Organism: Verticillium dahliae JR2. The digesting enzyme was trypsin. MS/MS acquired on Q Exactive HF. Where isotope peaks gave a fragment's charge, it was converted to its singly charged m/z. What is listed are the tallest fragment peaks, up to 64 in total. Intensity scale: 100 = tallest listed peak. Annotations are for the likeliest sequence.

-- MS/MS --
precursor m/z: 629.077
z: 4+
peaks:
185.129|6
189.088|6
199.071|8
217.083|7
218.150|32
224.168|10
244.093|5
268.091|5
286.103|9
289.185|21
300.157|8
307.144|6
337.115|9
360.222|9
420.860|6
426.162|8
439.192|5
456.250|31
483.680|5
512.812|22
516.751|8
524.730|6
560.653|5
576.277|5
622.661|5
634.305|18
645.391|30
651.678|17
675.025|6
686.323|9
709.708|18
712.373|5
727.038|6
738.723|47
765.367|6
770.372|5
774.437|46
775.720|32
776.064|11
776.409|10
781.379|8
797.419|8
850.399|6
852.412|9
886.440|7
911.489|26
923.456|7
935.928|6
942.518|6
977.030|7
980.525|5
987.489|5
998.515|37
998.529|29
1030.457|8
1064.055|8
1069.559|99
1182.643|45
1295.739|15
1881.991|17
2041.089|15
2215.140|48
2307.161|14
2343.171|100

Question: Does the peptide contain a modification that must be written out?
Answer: None to report.

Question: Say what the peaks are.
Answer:
* 218.150 = y2
* 289.185 = y3
* 360.222 = y4
* 645.391 = y7
* 774.437 = y8
* 911.489 = y9
* 456.250 = y9²⁺
* 998.529 = y10
* 1069.559 = y11
* 1182.643 = y12
* 1295.739 = y13
* 560.653 = y16³⁺
* 1881.991 = y18
* 977.030 = y19²⁺
* 651.678 = y19³⁺
* 1064.055 = y21²⁺
* 709.708 = y21³⁺
* 738.723 = y22³⁺
* 2343.171 = y23
* 300.157 = b3
* 980.525 = y10-H2O
* 185.129 = int IA
* 189.088 = int ES-CO
* 199.071 = int ES-H2O
* 217.083 = int ES
* 439.192 = int HETA

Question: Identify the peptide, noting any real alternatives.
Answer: GIESSSASDKQQLIASHETALAAAK, 99%

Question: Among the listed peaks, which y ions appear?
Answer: y2, y3, y4, y7, y8, y9, y10, y11, y12, y13, y16, y18, y19, y21, y22 and y23.

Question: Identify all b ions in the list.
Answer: b3.

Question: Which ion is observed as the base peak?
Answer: The peak at m/z 2343.171 is the ion y23, which here means the last 23 residues (ESSSASDKQQLIASHETALAAAK), charge 1+.